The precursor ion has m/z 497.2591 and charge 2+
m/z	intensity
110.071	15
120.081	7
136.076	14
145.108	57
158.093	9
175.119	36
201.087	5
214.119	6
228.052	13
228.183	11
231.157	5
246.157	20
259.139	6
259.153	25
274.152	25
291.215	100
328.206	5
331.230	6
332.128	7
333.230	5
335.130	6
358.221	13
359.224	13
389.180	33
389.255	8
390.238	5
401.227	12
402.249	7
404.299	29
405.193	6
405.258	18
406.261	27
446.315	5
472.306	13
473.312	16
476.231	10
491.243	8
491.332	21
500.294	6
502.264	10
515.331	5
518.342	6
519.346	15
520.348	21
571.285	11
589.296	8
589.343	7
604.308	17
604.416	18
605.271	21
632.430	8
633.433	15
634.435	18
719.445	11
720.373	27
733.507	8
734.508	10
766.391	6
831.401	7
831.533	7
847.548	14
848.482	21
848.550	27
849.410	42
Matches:
1) [iTRAQ4plex]-EMAELTR, confident
Mods: an iTRAQ 4-plex tag on the N-terminus
Molecular formula: C38[13C]3H72N11[15N]O14S
Monoisotopic mass: 992.5083 Da
Error: -4.6 ppm
Backbone bonds with an ion: 5 of 6
Neutral mass: 992.504 Da
Order not fixed by the main ion series: L5-T6
Explained peaks: {"cleaved tag": 145.11, "y1-NH3": 158.09, "y1": 175.12, "a1": 246.16, "y2-NH3": 259.14, "b1": 274.15, "y3": 389.26, "b2": 405.19, "b3": 476.23, "b4": 605.27, "y6": 720.37}

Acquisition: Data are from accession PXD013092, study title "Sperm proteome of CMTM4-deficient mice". Species: Mus musculus. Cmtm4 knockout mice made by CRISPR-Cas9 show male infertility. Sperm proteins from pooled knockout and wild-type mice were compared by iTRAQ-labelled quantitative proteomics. Sample conditions: material: sperm; itraq mix: Cmtm4 knockout and wild type. Proteins were digested with trypsin. The peptides were measured on Q Exactive.